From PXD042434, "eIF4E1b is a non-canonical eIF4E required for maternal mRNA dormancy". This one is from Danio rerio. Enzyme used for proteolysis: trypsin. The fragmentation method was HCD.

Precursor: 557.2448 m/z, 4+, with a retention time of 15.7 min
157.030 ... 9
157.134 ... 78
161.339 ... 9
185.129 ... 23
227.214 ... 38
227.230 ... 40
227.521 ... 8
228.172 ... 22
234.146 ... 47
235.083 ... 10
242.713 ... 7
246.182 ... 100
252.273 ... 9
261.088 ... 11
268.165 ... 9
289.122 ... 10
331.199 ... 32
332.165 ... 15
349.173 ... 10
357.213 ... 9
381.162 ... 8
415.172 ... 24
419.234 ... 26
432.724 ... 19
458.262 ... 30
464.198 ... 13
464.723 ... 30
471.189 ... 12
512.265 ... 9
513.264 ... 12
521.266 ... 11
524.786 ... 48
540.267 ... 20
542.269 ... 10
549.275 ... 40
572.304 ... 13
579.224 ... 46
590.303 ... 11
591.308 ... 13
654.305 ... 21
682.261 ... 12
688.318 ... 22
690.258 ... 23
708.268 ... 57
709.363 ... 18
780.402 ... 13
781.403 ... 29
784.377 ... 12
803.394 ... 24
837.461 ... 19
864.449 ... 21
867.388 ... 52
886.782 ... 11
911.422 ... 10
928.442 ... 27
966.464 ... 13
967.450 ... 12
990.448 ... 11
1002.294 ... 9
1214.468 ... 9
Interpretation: VKEDTDSQSKEDGVEDDDSK (prob. 0.90)
Modifications: none | Chemical formula: C87H140N24O44 | Theoretical neutral mass: 2224.9455 Da | Error: +2.1 ppm | Share of listed intensity explained: 20% | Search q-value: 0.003 | Source protein: Eukaryotic translation initiation factor 2 subunit 2 (eif2s2, Q6NY78) | Residues: 127-146 | Taxon: Danio rerio
Peak labels: 234.146 y2+; 349.173 y3+; 464.198 y4+; 579.224 y5+; 708.268 y6+; 228.172 b2+; 357.213 b3+; 688.318 b6+; 990.448 b9+; 690.258 y6-H2O+
Likely also present: AIM(+15.99)AHNPDVK, charge 2, m/z 556.28; its peaks: 185.129 b2+; 246.182 y2+; 332.165 b3+; 458.262 y4+; 572.304 y5+; 654.305 b6+; 709.363 y6+; 780.402 y7+